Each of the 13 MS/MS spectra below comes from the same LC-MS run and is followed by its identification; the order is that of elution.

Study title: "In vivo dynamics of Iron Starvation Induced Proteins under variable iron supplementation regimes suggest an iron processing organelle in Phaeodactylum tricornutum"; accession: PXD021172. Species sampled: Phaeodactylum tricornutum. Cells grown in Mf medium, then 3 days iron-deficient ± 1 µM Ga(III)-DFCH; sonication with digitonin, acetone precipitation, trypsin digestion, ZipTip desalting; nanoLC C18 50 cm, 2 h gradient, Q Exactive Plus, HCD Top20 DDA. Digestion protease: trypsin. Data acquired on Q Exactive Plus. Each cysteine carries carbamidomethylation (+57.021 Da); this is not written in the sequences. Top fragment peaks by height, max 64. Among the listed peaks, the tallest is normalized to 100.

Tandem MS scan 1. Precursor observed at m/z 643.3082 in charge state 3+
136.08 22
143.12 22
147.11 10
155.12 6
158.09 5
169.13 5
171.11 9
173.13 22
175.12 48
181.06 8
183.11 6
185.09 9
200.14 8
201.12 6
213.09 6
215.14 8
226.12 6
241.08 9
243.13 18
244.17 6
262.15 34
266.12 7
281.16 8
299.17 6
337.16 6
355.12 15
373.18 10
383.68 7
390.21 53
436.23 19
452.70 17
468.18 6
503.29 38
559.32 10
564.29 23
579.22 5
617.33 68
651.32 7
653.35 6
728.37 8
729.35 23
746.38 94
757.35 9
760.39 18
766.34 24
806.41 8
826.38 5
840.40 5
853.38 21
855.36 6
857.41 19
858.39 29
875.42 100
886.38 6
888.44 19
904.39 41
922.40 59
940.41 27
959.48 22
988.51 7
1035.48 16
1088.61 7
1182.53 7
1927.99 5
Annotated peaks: 175.12: y1, 262.15: y2, 390.21: y3, 503.29: y4, 617.33: y5, 746.38: y6, 875.42: y7, 988.51: y8, 171.11: b2, 299.17: b3, 436.23: b4, 564.29: b5, 651.32: b6, 766.34: b7, 383.68: b7²⁺, 853.38: b8, 940.41: b9, 1182.53: b11, 158.09: y1-NH3, 373.18: y3-NH3, 728.37: y6-H2O, 729.35: y6-NH3, 857.41: y7-H2O, 858.39: y7-NH3, 281.16: b3-H2O, 922.40: b9-H2O, 1035.48: b10-H2O, 143.12: a2, 173.13: internal SL-CO, 183.11: internal SL-H2O, 201.12: internal SL, 215.14: internal LE-CO, 243.13: internal LE, 266.12: internal QH, 468.18: internal HQSD
Call: VAQHQSDSSLEENLQSR (confidence 99%)
Calculated monoisotopic mass: 1926.9031 Da
Bonds covered: 15 of 16
Organism: Phaeodactylum tricornutum
Neutral mass: 1926.903 Da

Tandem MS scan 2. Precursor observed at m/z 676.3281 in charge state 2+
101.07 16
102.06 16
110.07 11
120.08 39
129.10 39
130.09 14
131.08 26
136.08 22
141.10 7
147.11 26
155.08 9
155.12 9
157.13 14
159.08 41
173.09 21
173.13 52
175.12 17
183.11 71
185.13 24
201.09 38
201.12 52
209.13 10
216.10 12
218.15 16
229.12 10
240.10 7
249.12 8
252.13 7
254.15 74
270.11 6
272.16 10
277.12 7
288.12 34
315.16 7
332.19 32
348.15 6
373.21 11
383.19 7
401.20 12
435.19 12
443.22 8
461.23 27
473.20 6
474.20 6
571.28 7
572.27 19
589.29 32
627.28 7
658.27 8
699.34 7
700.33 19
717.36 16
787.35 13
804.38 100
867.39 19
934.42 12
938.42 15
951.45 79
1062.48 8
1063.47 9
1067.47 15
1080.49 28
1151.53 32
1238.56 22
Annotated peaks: 147.11: y1, 218.15: y2, 332.19: y3, 461.23: y4, 589.29: y5, 717.36: y6, 804.38: y7, 951.45: y8, 1080.49: y9, 1151.53: y10, 1238.56: y11, 201.12: b2, 272.16: b3, 401.20: b4, 129.10: y1-H2O, 130.09: y1-NH3, 315.16: y3-NH3, 443.22: y4-H2O, 571.28: y5-H2O, 572.27: y5-NH3, 699.34: y6-H2O, 700.33: y6-NH3, 787.35: y7-NH3, 934.42: y8-NH3, 1062.48: y9-H2O, 1063.47: y9-NH3, 183.11: b2-H2O, 254.15: b3-H2O, 383.19: b4-H2O, 173.13: a2, 373.21: a4, 131.08: internal SA-CO, 159.08: internal SA, 173.09: internal AE-CO, 201.09: internal AE, 216.10: internal SQ, 249.12: internal EF-CO, 270.11: internal SAE-H2O, 277.12: internal EF, 288.12: internal SAE, 348.15: internal AEF, 435.19: internal SAEF, 473.20: internal SQQE, 101.07: imm(Q), 102.06: imm(E), 120.08: imm(F)
Call: LSAEFSQQENAK (confidence 99%)
Calculated monoisotopic mass: 1350.6416 Da
Bonds covered: 11 of 11
Organism: Phaeodactylum tricornutum
Neutral mass: 1350.642 Da

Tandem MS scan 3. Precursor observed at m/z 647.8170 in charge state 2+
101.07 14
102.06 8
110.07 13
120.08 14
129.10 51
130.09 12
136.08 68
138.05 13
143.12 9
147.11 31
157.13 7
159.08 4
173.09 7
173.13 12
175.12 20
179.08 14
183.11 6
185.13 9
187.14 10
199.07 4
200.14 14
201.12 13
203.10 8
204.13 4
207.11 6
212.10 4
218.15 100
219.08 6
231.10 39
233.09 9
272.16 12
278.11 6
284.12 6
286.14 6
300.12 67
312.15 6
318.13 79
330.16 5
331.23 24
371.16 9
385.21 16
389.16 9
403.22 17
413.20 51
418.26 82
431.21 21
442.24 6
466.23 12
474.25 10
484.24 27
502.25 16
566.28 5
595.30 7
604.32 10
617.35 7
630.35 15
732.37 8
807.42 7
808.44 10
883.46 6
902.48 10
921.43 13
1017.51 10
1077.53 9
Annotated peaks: 147.11: y1, 617.35: y4, 732.37: y5, 902.48: y7, 1017.51: y8, 566.28: y9²⁺, 278.11: b2, 129.10: y1-H2O, 130.09: y1-NH3, 101.07: imm(Q), 136.08: imm(Y)
Call: YNDGLDQWRK (confidence 90%)
Calculated monoisotopic mass: 1293.6102 Da
Bonds covered: 6 of 9
Organism: Phaeodactylum tricornutum
Neutral mass: 1293.619 Da

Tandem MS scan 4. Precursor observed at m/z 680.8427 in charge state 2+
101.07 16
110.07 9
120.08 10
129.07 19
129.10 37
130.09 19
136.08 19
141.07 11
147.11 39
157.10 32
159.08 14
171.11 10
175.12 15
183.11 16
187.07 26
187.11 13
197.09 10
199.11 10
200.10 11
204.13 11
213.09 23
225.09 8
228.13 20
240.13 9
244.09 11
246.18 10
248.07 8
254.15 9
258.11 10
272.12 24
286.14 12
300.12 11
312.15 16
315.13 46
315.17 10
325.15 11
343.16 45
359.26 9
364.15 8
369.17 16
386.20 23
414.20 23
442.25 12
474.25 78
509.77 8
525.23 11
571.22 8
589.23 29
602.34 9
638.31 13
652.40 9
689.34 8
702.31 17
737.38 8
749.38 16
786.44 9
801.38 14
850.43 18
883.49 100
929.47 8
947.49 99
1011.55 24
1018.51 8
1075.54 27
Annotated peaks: 147.11: y1, 246.18: y2, 359.26: y3, 749.38: y6, 850.43: y7, 947.49: y8, 474.25: y8²⁺, 1018.51: y9, 509.77: y9²⁺, 1075.54: y10, 187.07: b2, 286.14: b3, 343.16: b4, 414.20: b5, 129.10: y1-H2O, 130.09: y1-NH3, 883.49: y8-CH4SO, 929.47: y8-H2O, 442.25: y8-CH4SO²⁺, 1011.55: y10-CH4SO, 325.15: b4-H2O, 159.08: a2, 315.17: a4, 386.20: a5, 228.13: internal VGA, 272.12: internal DVG, 589.23: internal PTM(+15.99)QD, 702.31: internal PTM(+15.99)QDL, 101.07: imm(Q)
Call: ADVGAPTM(+15.99)QDLVK (confidence 99%)
Calculated monoisotopic mass: 1359.6704 Da
Bonds covered: 9 of 12
Organism: Phaeodactylum tricornutum
Neutral mass: 1359.671 Da

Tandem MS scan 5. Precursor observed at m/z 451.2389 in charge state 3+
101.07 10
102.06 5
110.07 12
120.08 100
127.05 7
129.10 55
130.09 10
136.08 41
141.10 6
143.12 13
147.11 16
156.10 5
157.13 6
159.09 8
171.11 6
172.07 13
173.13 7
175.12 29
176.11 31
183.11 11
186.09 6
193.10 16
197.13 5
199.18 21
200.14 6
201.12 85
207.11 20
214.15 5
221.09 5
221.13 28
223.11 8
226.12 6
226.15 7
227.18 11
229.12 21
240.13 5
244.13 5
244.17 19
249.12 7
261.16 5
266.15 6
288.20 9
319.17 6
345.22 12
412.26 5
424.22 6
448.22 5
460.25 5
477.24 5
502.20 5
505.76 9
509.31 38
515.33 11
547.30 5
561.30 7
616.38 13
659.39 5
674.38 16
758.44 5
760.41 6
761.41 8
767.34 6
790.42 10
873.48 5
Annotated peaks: 147.11: y1, 244.17: y2, 412.26: y4, 509.31: y5, 790.42: y8, 477.24: y9²⁺, 505.76: y10²⁺, 229.12: b2, 129.10: y1-H2O, 130.09: y1-NH3, 226.15: y2-H2O, 201.12: a2, 266.15: internal PPA, 110.07: imm(H), 136.08: imm(Y)
Call: DLLGYGSHPPAPK (confidence 99%)
Calculated monoisotopic mass: 1350.6932 Da
Bonds covered: 8 of 12
Organism: Phaeodactylum tricornutum
Neutral mass: 1350.695 Da

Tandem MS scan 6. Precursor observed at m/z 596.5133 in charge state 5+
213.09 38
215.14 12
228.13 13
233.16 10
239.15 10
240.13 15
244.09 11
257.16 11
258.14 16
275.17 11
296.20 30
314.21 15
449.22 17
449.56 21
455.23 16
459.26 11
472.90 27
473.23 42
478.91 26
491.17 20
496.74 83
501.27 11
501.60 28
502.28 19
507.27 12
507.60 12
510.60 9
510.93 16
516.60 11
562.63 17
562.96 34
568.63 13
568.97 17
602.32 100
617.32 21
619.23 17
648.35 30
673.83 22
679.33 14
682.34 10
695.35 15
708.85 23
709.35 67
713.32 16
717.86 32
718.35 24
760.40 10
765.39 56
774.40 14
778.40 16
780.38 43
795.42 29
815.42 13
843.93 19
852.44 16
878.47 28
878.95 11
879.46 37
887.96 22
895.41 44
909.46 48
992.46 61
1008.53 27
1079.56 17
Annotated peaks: 275.17: y2, 617.32: y5, 780.38: y6, 895.41: y7, 992.46: y8, 496.74: y8²⁺, 257.16: b2, 682.34: b12²⁺, 455.23: b12³⁺, 717.86: b13²⁺, 478.91: b13³⁺, 774.40: b14²⁺, 516.60: b14³⁺, 852.44: b16²⁺, 568.63: b16³⁺, 887.96: b17²⁺, 258.14: y2-NH3, 239.15: b2-H2O, 240.13: b2-NH3, 815.42: b7-NH3, 673.83: b12-NH3²⁺, 708.85: b13-H2O²⁺, 709.35: b13-NH3²⁺, 765.39: b14-H2O²⁺, 843.93: b16-NH3²⁺, 878.95: b17-H2O²⁺, 213.09: internal PD, 228.13: internal QV, 244.09: internal DQ, 491.17: internal PDYD, 619.23: internal PDYDQ, 568.97: b16³⁺+i
Call: QKELVAYHEAGHAIVGALVPDYDQVQK (confidence 90%)
Calculated monoisotopic mass: 2977.5298 Da
Bonds covered: 11 of 26
Organism: Phaeodactylum tricornutum
Neutral mass: 2977.530 Da

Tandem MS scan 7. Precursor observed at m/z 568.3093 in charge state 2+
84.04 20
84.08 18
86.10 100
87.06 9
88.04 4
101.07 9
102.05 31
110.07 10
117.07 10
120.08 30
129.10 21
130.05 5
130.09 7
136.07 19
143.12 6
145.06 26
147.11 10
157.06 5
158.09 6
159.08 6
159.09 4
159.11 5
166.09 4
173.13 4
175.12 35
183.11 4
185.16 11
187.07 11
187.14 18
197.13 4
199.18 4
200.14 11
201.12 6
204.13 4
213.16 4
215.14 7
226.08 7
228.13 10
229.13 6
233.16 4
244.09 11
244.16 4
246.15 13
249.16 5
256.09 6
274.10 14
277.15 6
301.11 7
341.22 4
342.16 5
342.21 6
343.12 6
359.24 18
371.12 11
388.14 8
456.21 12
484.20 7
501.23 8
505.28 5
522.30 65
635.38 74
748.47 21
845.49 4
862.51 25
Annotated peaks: 175.12: y1, 246.15: y2, 359.24: y3, 522.30: y4, 635.38: y5, 748.47: y6, 862.51: y7, 145.06: b2, 274.10: b3, 388.14: b4, 501.23: b5, 158.09: y1-NH3, 229.13: y2-NH3, 342.21: y3-NH3, 505.28: y4-NH3, 845.49: y7-NH3, 256.09: b3-H2O, 371.12: b4-NH3, 484.20: b5-NH3, 117.07: a2, 159.08: internal GE-CO, 187.07: internal GE, 200.14: internal NL-CO, 226.08: internal EN-H2O, 228.13: internal NL, 244.09: internal EN, 249.16: internal LY-CO, 277.15: internal LY, 301.11: internal GEN, 341.22: internal NLL, 84.04: imm(E-H2O), 86.10: imm(L/I), 87.06: imm(N), 102.05: imm(E), 136.07: imm(Y)
Call: SGENLLYLAR (confidence 99%)
Calculated monoisotopic mass: 1134.6033 Da
Bonds covered: 8 of 9
Organism: Phaeodactylum tricornutum
Neutral mass: 1134.604 Da

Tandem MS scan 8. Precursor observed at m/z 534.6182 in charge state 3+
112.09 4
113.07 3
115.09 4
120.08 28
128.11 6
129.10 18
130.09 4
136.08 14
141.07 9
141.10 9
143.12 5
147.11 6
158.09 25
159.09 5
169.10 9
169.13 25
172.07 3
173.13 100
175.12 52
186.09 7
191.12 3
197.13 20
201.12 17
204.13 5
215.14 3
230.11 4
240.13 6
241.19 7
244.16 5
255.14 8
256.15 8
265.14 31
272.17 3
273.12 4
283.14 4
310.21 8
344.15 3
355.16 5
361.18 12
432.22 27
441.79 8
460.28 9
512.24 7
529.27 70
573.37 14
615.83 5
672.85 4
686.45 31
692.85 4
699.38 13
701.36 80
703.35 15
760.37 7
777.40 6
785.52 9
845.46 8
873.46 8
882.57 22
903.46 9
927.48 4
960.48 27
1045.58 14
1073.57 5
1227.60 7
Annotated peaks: 175.12: y1, 361.18: y3, 432.22: y4, 529.27: y5, 265.14: y5²⁺, 699.38: y7, 927.48: y9, 615.83: y11²⁺, 672.85: y12²⁺, 701.36: y13²⁺, 201.12: b2, 903.46: b8, 960.48: b9, 1073.57: b10, 158.09: y1-NH3, 273.12: y2-NH3, 344.15: y3-NH3, 512.24: y5-NH3, 692.85: y13-NH3²⁺, 240.13: b3-H2O, 355.16: b4-NH3, 173.13: a2, 1045.58: a10, 141.10: internal PA-CO, 169.10: internal PA, 172.07: internal GN, 112.09: imm(R-NH3), 120.08: imm(F)
Call: SLGNFRLDGIPAADR (confidence 99%)
Calculated monoisotopic mass: 1600.8322 Da
Bonds covered: 10 of 14
Organism: Phaeodactylum tricornutum
Neutral mass: 1600.833 Da

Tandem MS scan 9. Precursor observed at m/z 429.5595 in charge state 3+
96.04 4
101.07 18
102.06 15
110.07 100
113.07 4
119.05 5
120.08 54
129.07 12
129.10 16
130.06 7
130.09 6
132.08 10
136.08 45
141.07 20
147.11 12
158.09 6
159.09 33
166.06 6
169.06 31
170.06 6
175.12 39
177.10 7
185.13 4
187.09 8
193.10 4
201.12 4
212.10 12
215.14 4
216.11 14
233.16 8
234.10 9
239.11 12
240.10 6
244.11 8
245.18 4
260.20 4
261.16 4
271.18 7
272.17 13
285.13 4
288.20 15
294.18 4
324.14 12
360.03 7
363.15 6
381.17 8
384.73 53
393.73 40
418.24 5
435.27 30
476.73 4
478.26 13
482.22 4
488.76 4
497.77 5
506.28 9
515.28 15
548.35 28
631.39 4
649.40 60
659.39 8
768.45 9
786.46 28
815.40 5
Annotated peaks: 175.12: y1, 288.20: y2, 435.27: y3, 548.35: y4, 649.40: y5, 786.46: y6, 393.73: y6²⁺, 515.28: y8²⁺, 158.09: y1-NH3, 271.18: y2-NH3, 418.24: y3-NH3, 631.39: y5-H2O, 768.45: y6-H2O, 384.73: y6-H2O²⁺, 478.26: y7-NH3²⁺, 506.28: y8-H2O²⁺, 169.06: b2-H2O, 240.10: b3-H2O, 102.06: a1, 101.07: internal GA-CO, 129.07: internal GA, 215.14: internal TL, 216.11: internal GW-CO, 233.16: internal LF-CO, 239.11: internal HT, 244.11: internal GW, 261.16: internal LF, 324.14: internal WH, 381.17: internal GWH, 482.22: internal GWHT, 110.07: imm(H), 120.08: imm(F), 159.09: imm(W)
Call: EGAGWHTLFLR (confidence 99%)
Calculated monoisotopic mass: 1285.6568 Da
Bonds covered: 7 of 10
Organism: Phaeodactylum tricornutum
Neutral mass: 1285.657 Da

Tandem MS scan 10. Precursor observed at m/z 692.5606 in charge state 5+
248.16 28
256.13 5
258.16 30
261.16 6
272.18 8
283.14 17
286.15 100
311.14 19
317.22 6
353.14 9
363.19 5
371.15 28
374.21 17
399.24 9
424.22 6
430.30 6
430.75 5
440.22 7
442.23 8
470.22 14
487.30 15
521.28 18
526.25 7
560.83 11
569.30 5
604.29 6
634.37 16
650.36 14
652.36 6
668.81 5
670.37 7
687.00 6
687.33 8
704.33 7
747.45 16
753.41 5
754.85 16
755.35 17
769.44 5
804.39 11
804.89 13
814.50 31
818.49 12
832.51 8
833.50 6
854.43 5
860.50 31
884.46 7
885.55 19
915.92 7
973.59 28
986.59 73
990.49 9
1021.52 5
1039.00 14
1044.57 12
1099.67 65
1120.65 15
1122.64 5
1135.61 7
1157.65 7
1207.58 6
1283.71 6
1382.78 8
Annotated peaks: 248.16: y2, 363.19: y3, 526.25: y4, 753.41: y6, 884.46: y7, 1021.52: y8, 1207.58: y10, 604.29: y10²⁺, 668.81: y11²⁺, 704.33: y12²⁺, 754.85: y13²⁺, 804.39: y14²⁺, 1039.00: y19²⁺, 440.22: b4, 650.36: b6, 374.21: b7²⁺, 860.50: b8, 430.75: b8²⁺, 973.59: b9, 487.30: b9²⁺, 1120.65: b10, 560.83: b10²⁺, 1283.71: b11, 1382.78: b12, 256.13: a3, 832.51: a8, 371.15: internal PGTD, 424.22: internal LFY, 470.22: internal PGTDV, 755.35: y13²⁺+i, 804.89: y14²⁺+i
Call: EGPRPLPLLFYVPGTDVVTAEGEHMVKYDTK (confidence 99%)
Calculated monoisotopic mass: 3457.7592 Da
Bonds covered: 19 of 30
Organism: Phaeodactylum tricornutum
Neutral mass: 3457.767 Da
Likely co-fragmented peptide: VWITAGDIVLVAK [z=2] - 286.15: b2, 317.22: y3, 399.24: b3, 430.30: y4, 814.50: y8, 986.59: y10, 1099.67: y11

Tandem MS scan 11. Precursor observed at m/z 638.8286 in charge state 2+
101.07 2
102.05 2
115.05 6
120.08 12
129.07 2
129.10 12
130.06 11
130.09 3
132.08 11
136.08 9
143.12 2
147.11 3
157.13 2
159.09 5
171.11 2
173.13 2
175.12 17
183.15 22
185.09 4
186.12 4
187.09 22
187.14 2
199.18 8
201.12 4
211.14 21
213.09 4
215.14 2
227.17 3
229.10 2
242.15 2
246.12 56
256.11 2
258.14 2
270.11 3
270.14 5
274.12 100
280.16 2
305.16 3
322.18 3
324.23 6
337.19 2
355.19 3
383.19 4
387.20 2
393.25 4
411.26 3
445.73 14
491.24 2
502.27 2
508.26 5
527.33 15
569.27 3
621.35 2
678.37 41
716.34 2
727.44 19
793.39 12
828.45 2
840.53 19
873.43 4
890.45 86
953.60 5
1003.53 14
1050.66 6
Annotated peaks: 175.12: y1, 322.18: y2, 508.26: y3, 621.35: y4, 678.37: y5, 793.39: y6, 890.45: y7, 445.73: y7²⁺, 1003.53: y8, 502.27: y8²⁺, 274.12: b2, 387.20: b3, 305.16: y2-NH3, 491.24: y3-NH3, 873.43: y7-NH3, 256.11: b2-H2O, 246.12: a2, 143.12: internal GL-CO, 171.11: internal GL, 183.15: internal LP-CO, 185.09: internal PD-CO, 211.14: internal LP, 213.09: internal PD, 383.19: internal LPDG, 569.27: internal PDGLW, 120.08: imm(F), 159.09: imm(W)
Call: SWLPDGLWFR (confidence 99%)
Calculated monoisotopic mass: 1275.6400 Da
Bonds covered: 8 of 9
Organism: Phaeodactylum tricornutum
Neutral mass: 1275.643 Da

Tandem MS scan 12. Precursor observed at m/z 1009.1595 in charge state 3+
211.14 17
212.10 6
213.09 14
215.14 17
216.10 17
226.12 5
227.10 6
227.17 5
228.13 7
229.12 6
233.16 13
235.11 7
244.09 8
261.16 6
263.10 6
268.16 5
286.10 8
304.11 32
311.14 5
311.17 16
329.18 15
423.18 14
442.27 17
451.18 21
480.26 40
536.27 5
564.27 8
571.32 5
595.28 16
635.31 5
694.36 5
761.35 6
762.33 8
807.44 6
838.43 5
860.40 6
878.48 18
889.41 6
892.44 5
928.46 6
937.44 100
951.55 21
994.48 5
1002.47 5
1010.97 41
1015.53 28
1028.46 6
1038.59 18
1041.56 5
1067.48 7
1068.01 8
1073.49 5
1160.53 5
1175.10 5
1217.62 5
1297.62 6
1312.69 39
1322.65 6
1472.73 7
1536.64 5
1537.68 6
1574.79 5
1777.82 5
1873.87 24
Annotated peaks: 480.26: y4, 595.28: y5, 694.36: y6, 807.44: y7, 878.48: y8, 1015.53: y9, 1312.69: y12, 1472.73: y13, 860.40: y15²⁺, 1873.87: y17, 937.44: y17²⁺, 1010.97: y18²⁺, 304.11: b3, 451.18: b4, 564.27: b5, 892.44: b8, 1002.47: y18-NH3²⁺, 286.10: b3-H2O, 761.35: b7-H2O, 762.33: b7-NH3, 423.18: a4, 536.27: a5, 215.14: internal TI, 216.10: internal NT, 227.17: internal II, 228.13: internal IN, 235.11: internal AY, 263.10: internal DF, 311.17: internal INT-H2O, 329.18: internal INT
Call: STDFINTIIFPGSCCPSLHALVDAAYR (confidence 99%)
Calculated monoisotopic mass: 3024.4474 Da
Bonds covered: 15 of 26
Organism: Phaeodactylum tricornutum
Neutral mass: 3024.457 Da

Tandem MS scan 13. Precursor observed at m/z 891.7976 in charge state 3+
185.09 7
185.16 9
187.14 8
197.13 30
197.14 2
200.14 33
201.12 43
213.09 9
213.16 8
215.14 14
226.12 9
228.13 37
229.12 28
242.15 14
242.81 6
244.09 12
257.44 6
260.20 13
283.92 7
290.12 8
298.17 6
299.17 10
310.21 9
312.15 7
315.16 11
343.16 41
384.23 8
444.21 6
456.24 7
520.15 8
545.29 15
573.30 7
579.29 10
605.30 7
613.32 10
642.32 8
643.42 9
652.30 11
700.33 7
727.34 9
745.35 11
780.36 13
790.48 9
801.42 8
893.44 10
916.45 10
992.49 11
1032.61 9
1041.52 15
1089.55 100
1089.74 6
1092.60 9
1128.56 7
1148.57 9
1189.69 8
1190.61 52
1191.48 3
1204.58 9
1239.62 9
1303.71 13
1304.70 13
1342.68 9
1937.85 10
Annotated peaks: 652.30: y5, 780.36: y6, 893.44: y7, 1089.55: y9, 545.29: y9²⁺, 1190.61: y10, 1303.71: y11, 229.12: b2, 343.16: b3, 456.24: b4, 745.35: b7, 727.34: b7-H2O, 201.12: a2, 315.16: a3, 185.16: internal VL-CO, 187.14: internal IT-CO, 197.13: internal PV, 200.14: internal IN-CO, 213.16: internal VL, 215.14: internal IT, 228.13: internal IN, 242.15: internal LQ, 244.09: internal NE, 290.12: internal AM(+15.99)A, 298.17: internal TPV, 299.17: internal NIA, 310.21: internal PVL
Call: DINIAM(+15.99)AVAIDGGLITPVLQYANER (confidence 90%)
Calculated monoisotopic mass: 2672.3844 Da
Bonds covered: 10 of 24
Neutral mass: 2672.371 Da